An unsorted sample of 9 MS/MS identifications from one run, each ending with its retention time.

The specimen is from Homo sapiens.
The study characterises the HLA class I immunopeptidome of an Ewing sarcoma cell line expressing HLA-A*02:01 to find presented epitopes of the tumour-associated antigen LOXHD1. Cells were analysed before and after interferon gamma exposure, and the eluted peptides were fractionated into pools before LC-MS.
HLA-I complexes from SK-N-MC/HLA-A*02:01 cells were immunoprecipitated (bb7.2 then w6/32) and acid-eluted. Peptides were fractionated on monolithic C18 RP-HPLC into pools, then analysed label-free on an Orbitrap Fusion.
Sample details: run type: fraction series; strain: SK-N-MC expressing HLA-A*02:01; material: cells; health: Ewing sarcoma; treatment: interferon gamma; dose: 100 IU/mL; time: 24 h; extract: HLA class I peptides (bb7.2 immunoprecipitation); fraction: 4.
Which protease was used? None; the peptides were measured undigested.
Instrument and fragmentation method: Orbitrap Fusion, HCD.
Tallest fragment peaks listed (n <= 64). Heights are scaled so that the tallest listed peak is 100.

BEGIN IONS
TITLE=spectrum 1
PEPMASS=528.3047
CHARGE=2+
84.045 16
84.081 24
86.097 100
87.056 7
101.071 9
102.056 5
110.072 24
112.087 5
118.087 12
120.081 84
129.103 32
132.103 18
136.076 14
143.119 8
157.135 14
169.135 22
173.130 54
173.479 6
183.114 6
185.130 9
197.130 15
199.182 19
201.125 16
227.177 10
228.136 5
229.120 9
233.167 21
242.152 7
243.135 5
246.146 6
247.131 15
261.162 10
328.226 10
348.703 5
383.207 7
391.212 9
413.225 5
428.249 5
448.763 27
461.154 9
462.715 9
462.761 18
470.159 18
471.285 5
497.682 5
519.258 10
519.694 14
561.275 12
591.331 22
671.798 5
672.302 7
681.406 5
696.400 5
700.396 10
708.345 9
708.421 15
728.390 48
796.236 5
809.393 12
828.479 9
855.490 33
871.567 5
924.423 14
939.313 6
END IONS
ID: SLFSRHPVL (confidence 0.99)
Assigned peaks:
ion	m/z
y1	132.103
y3	328.226
y6	708.421
y7	855.490
y7++	428.249
b2	201.125
b5	591.331
b6	728.390
b7++	413.225
b8++	462.761
b2-H2O	183.114
a2	173.130
a6	700.396
internal-PV-CO	169.135
internal-PV	197.130
internal-LF-CO	233.167
internal-LF	261.162
internal-FSR	391.212
imm(L/I)	86.097
imm(H)	110.072
imm(R-NH3)	112.087
imm(F)	120.081
Probable second peptide in the scan: KM[Oxidation]GEVFTDL (2+), giving y2 247.131, b5 561.275, b6 708.345, b7 809.393, b8 924.423
Elution time: 58.1 minutes

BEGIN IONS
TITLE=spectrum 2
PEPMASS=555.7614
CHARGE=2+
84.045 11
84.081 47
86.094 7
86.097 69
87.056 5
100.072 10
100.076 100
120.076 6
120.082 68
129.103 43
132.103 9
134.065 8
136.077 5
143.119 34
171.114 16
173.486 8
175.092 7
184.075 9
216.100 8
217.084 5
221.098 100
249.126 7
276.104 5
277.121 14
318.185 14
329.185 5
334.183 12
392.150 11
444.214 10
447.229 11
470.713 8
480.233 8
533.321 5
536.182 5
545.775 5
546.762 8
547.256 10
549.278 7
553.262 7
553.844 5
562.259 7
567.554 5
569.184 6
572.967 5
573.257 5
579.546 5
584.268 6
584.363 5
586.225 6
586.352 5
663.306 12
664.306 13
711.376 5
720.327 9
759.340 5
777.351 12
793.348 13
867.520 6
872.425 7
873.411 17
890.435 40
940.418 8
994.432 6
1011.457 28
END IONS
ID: GLFEDTNLCV (confidence 0.99)
Assigned peaks:
ion	m/z
y2	221.098
y3	334.183
y5	549.278
y6	664.306
y7	793.348
y8	940.418
b2	171.114
b3	318.185
b4	447.229
b5	562.259
b6	663.306
b7	777.351
b8	890.435
y1-H2O	100.076
b7-H2O	759.340
b8-H2O	872.425
b8-NH3	873.411
a2	143.119
precursor-H2O++	546.762
precursor-NH3++	547.256
internal-TN	216.100
internal-DT	217.084
internal-FE-CO	249.126
internal-FE	277.121
internal-TNL	329.185
internal-FED	392.150
internal-DTNL	444.214
imm(E-H2O)	84.045
imm(L/I)	86.097
imm(N)	87.056
imm(F)	120.082
Elution time: 108.3 minutes

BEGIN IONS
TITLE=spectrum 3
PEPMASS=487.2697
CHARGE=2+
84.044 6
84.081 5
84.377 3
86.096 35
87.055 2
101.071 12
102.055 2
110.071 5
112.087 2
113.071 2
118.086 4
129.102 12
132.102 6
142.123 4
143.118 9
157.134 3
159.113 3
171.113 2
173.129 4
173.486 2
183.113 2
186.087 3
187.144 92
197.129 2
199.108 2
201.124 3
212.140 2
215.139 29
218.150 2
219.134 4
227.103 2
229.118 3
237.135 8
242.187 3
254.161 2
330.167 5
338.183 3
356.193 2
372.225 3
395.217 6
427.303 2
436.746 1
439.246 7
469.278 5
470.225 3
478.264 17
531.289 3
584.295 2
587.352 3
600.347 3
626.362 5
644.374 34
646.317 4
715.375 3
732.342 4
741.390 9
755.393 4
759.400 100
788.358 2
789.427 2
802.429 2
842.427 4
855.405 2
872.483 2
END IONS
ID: TLDGTPRTL (confidence 0.99)
Assigned peaks:
ion	m/z
y1	132.102
y5	587.352
y6	644.374
y7	759.400
y8	872.483
y8++	436.746
b2	215.139
b3	330.167
b7	741.390
y3-NH3	372.225
y4-NH3	469.278
y6-H2O	626.362
b2-H2O	197.129
b5-H2O	470.225
a2	187.144
precursor-H2O++	478.264
internal-TP-CO	171.113
internal-TP	199.108
internal-LD-CO	201.124
internal-LD	229.118
internal-PR	254.161
imm(L/I)	86.096
imm(R-NH3)	112.087
Elution time: 41.2 minutes

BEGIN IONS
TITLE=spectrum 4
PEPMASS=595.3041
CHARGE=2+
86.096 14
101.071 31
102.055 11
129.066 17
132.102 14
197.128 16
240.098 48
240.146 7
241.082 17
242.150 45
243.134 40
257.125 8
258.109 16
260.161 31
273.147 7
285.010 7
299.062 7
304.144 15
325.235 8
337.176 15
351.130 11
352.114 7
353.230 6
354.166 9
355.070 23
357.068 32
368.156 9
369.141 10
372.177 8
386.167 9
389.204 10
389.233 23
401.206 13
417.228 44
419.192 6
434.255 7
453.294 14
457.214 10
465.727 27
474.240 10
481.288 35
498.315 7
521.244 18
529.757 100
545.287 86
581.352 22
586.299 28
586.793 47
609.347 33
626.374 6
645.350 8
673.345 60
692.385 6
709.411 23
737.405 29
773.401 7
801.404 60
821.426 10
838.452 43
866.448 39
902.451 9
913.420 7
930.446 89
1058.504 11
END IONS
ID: RM[Oxidation]LQQQEQL (confidence 0.99)
Assigned peaks:
ion	m/z
y1	132.102
y2	260.161
y3	389.204
b2	304.144
b3	417.228
b4	545.287
b4++	273.147
b5	673.345
b5++	337.176
b6	801.404
b6++	401.206
b7	930.446
b7++	465.727
b8	1058.504
b8++	529.757
y2-H2O	242.150
y2-NH3	243.134
y3-NH3	372.177
b2-CH4SO	240.146
b3-CH4SO	353.230
b4-CH4SO	481.288
b5-CH4SO	609.347
b6-CH4SO	737.405
b7-CH4SO	866.448
b7-NH3	913.420
b7-NH3++	457.214
b8-NH3++	521.244
a3	389.233
a5	645.350
a7	902.451
precursor-H2O++	586.299
precursor-NH3++	586.793
internal-QE-H2O	240.098
internal-QQ	257.125
internal-QE	258.109
internal-QQE-H2O	368.156
internal-QQE	386.167
imm(L/I)	86.096
imm(Q)	101.071
imm(E)	102.055
Elution time: 30.6 minutes

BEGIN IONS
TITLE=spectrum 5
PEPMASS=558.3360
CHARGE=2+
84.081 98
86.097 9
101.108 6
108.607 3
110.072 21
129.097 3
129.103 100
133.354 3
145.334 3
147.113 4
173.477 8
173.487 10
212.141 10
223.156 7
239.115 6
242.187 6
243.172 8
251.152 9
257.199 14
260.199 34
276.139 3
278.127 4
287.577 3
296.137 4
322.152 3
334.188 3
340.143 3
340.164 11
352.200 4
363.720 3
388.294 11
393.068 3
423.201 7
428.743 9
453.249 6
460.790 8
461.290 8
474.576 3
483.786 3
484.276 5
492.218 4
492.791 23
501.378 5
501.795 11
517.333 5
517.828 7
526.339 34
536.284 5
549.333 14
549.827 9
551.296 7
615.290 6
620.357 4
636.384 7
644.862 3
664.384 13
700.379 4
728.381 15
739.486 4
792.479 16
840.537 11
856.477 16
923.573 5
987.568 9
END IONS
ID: KM[Oxidation]TTHLKKL (confidence 0.99)
Assigned peaks:
ion	m/z
y2	260.199
y3	388.294
y4	501.378
y6	739.486
y7	840.537
y8	987.568
b2	276.139
b5	615.290
b6	728.381
b7	856.477
b7++	428.743
b8++	492.791
y2-H2O	242.187
y2-NH3	243.172
y8-CH4SO	923.573
b2-CH4SO	212.141
b5-CH4SO	551.296
b6-CH4SO	664.384
b7-CH4SO	792.479
b8-H2O++	483.786
b8-NH3++	484.276
a1	101.108
precursor-CH4SO++	526.339
precursor-H2O++	549.333
precursor-NH3++	549.827
internal-TTH-H2O	322.152
internal-THL-H2O	334.188
internal-TTH	340.164
internal-THL	352.200
internal-TTHL	453.249
imm(K-NH3)	84.081
imm(L/I)	86.097
imm(H)	110.072
Elution time: 21.1 minutes

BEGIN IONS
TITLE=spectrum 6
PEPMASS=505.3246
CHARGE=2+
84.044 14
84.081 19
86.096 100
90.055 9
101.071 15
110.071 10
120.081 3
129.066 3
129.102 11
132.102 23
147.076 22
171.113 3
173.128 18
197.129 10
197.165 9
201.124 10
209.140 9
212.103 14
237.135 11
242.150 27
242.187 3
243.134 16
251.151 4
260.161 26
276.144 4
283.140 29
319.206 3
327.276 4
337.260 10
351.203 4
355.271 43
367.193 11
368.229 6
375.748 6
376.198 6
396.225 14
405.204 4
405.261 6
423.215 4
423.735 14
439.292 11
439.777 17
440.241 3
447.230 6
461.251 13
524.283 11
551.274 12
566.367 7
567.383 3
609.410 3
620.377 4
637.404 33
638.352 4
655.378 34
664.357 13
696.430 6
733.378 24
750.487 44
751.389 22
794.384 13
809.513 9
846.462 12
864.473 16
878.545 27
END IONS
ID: KLIPNAIQI (confidence 0.99)
Assigned peaks:
ion	m/z
y1	132.102
y2	260.161
y6	655.378
b2	242.187
b3	355.271
b5	566.367
b6	637.404
b6++	319.206
b7	750.487
b7++	375.748
b8	878.545
b8++	439.777
y2-H2O	242.150
y2-NH3	243.134
y6-NH3	638.352
b3-H2O	337.260
b6-NH3	620.377
a3	327.276
a6	609.410
internal-PN	212.103
internal-PNA	283.140
internal-IPNA	396.225
internal-PNAIQ	524.283
imm(Q-NH3)	84.044
imm(K-NH3)	84.081
imm(L/I)	86.096
imm(Q)	101.071
Probable second peptide in the scan: SLIEKPPIL (2+), giving b2 201.124, y4 439.292, y5 567.383, y6 696.430, y7 809.513
Elution time: 71.2 minutes

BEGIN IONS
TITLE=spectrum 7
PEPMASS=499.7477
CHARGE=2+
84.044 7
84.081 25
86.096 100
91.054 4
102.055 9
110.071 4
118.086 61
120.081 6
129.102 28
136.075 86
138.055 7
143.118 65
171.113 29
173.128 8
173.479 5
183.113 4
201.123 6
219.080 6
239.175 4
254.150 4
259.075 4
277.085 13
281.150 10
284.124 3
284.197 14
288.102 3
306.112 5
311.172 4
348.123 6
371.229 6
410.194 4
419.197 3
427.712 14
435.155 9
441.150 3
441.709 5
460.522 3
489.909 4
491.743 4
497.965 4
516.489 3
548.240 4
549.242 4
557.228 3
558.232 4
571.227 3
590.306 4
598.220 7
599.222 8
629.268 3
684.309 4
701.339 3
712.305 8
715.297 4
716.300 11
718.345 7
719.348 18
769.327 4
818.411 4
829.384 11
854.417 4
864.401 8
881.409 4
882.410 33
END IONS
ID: GLLSAM[Oxidation]EYV (confidence 0.99)
Assigned peaks:
ion	m/z
y1	118.086
y2	281.150
y3	410.194
y4	557.228
y6	715.297
b2	171.113
b3	284.197
b4	371.229
b7	718.345
b8	881.409
a2	143.118
internal-LS-CO	173.128
internal-LS-H2O	183.113
internal-LS	201.123
internal-AM[Oxidation]	219.080
internal-M[Oxidation]E-H2O	259.075
internal-M[Oxidation]E	277.085
internal-SAM[Oxidation]-H2O	288.102
internal-SAM[Oxidation]	306.112
internal-AM[Oxidation]E	348.123
internal-LSAM[Oxidation]	419.197
internal-SAM[Oxidation]E	435.155
imm(E-H2O)	84.044
imm(L/I)	86.096
imm(E)	102.055
imm(Y)	136.075
Elution time: 79.0 minutes

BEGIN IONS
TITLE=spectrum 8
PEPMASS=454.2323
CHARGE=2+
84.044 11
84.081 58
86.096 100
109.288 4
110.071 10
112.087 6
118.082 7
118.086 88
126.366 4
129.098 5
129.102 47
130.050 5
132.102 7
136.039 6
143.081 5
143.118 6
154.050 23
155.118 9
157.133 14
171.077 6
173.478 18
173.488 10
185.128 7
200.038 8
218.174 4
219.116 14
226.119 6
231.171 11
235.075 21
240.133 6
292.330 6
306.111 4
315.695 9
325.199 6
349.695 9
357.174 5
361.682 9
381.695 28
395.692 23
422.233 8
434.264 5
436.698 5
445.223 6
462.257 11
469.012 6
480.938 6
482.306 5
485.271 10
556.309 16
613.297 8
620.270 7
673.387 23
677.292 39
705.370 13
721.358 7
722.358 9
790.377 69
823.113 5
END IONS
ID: SM[Oxidation]AKDAGLV (confidence 0.99)
Assigned peaks:
ion	m/z
y1	118.086
y2	231.171
y7	673.387
b2	235.075
b3	306.111
b6	620.270
b7	677.292
b8	790.377
b8++	395.692
b2-CH4SO	171.077
b7-CH4SO	613.297
precursor-CH4SO++	422.233
precursor-H2O++	445.223
internal-DAGL	357.174
imm(K-NH3)	84.081
imm(L/I)	86.096
Elution time: 29.2 minutes

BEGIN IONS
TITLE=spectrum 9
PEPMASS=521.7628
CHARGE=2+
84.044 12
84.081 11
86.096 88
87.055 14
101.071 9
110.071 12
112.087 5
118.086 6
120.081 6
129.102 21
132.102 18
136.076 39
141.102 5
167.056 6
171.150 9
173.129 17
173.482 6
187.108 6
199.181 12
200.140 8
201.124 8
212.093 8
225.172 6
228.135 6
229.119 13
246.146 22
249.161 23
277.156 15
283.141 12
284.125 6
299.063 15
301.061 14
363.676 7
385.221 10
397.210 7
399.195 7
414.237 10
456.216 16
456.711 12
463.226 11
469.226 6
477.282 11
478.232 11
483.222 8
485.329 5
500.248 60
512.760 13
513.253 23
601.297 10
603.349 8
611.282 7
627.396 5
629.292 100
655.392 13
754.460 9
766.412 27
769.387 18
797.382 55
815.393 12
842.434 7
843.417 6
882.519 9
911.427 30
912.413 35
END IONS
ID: RIDDEPANL (confidence 0.99)
Assigned peaks:
ion	m/z
y1	132.102
y2	246.146
y4	414.237
b3	385.221
b4	500.248
b5	629.292
b6++	363.676
b7	797.382
b7++	399.195
b8	911.427
b8++	456.216
y2-H2O	228.135
y2-NH3	229.119
y4-NH3	397.210
b4-NH3	483.222
b5-H2O	611.282
a5	601.297
a7	769.387
precursor-H2O++	512.760
precursor-NH3++	513.253
internal-PAN	283.141
imm(E-H2O)	84.044
imm(L/I)	86.096
imm(N)	87.055
imm(R-NH3)	112.087
Elution time: 43.0 minutes